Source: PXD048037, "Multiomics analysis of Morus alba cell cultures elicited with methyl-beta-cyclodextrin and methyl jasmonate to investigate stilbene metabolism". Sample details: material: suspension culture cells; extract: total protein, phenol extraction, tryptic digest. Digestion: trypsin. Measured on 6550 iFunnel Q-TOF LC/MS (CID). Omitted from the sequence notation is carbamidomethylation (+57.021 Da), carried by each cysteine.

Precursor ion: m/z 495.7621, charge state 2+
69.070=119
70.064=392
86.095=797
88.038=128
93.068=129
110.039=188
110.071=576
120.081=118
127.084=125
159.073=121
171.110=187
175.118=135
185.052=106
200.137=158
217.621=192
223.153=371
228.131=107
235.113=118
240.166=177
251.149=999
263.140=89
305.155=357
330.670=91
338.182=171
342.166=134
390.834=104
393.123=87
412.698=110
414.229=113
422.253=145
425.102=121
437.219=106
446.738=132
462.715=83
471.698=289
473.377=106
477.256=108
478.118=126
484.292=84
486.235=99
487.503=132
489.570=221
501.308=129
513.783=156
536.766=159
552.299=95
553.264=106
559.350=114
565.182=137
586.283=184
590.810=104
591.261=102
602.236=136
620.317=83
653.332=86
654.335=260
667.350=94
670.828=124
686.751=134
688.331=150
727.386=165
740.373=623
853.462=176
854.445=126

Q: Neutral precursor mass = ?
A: Using (m/z − 1.00728) × 2, the mass is 989.510 Da.

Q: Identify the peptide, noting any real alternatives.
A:
1) HLSSIMFR (90%)

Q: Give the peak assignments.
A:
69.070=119 none
70.064=392 none
86.095=797 L/I immonium
88.038=128 none
93.068=129 none
110.039=188 none
110.071=576 H immonium
120.081=118 F immonium
127.084=125 none
159.073=121 none
171.110=187 none
175.118=135 y(1)
185.052=106 none
200.137=158 none
217.621=192 none
223.153=371 a(2)
228.131=107 none
235.113=118 none
240.166=177 none
251.149=999 b(2)
263.140=89 none
305.155=357 y(2)-NH3
330.670=91 none
338.182=171 b(3)
342.166=134 none
390.834=104 none
393.123=87 none
412.698=110 none
414.229=113 none
422.253=145 none
425.102=121 none
437.219=106 none
446.738=132 none
462.715=83 none
471.698=289 none
473.377=106 none
477.256=108 none
478.118=126 none
484.292=84 none
486.235=99 none
487.503=132 none
489.570=221 none
501.308=129 none
513.783=156 none
536.766=159 none
552.299=95 none
553.264=106 none
559.350=114 none
565.182=137 none
586.283=184 none
590.810=104 none
591.261=102 none
602.236=136 none
620.317=83 none
653.332=86 y(5)
654.335=260 none
667.350=94 none
670.828=124 none
686.751=134 none
688.331=150 none
727.386=165 none
740.373=623 y(6)
853.462=176 y(7)
854.445=126 none

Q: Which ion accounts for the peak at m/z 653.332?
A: That peak, m/z 653.332, is y(5): the last 5 residues (SIMFR), charge 1+.

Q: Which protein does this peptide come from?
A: Sucrose synthase (L484_003274, W9QY46, Morus notabilis), residues 154 to 161; the same sequence is also encoded elsewhere (other genes: 1).